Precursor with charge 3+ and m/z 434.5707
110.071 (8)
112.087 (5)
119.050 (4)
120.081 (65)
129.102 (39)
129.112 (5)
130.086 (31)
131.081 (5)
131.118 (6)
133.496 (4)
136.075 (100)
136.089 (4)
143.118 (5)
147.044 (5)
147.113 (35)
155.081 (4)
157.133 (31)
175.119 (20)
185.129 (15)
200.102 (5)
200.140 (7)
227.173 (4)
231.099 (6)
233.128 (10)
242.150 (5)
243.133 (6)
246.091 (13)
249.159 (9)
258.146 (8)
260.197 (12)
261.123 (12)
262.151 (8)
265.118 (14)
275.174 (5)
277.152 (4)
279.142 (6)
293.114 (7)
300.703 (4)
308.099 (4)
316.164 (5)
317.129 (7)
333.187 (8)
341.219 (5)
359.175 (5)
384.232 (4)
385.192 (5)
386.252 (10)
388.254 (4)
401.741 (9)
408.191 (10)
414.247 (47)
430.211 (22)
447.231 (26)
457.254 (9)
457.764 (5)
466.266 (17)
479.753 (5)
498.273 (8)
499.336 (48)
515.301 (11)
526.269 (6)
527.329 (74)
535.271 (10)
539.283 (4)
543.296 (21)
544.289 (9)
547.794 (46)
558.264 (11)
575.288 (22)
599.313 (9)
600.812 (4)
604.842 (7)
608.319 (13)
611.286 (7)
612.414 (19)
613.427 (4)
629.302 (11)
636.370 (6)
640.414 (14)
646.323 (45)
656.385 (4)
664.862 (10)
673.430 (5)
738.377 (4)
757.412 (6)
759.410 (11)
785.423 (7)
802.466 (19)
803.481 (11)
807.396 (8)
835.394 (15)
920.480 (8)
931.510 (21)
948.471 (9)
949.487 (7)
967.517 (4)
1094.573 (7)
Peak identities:
- y1 +R, 175.119
- y2 +S, 262.151
- y3 +A, 333.187
- y4 +N, 447.231
- y5 +Q, 575.288
- y6 +A, 646.323
- y7 +L, 759.410
- b2 +LA, 185.129
- b3 +M, 316.164
- b4 +N, 430.211
- b5 +I, 543.296
- b6 +L, 656.385
- y5-NH3, 558.264
- y5-H2O(2+), 279.142
- y6-NH3, 629.302
- b5-NH3, 526.269
- a2, 157.133
- a5, 515.301
- int(AMN), 317.129
- int(NIL), 341.219
- int(MNI), 359.175
- imm(R-NH3), 112.087
- imm(R), 129.112
Suggested sequence: LAMNILAQNASR (99%)
Elemental formula: C54H96N18O17S
Error: -1.4 ppm
Intensity explained: 24%
Backbone bonds with an ion: 10 of 11
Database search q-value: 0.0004
Precursor neutral mass: 1300.690 Da
Probable co-eluting peptide: RISGLIYEETRGVLK (4+, m/z 434.25): y1 147.113, y2 260.197, b4 414.247, b5 527.329, b6 640.414, y6 673.430, b7 803.481

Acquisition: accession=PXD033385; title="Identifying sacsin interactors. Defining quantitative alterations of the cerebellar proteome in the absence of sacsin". Species in the dataset: Homo sapiens and Mus musculus. Experimental condition: strain: C57BL/6; material: cerebellum; genotype: Sacs knockout; extract: whole tissue lysate (8 M urea); method: Orbitrap Exploris 480. Enzymatic digestion was performed using trypsin. For these spectra the fragmentation method was HCD.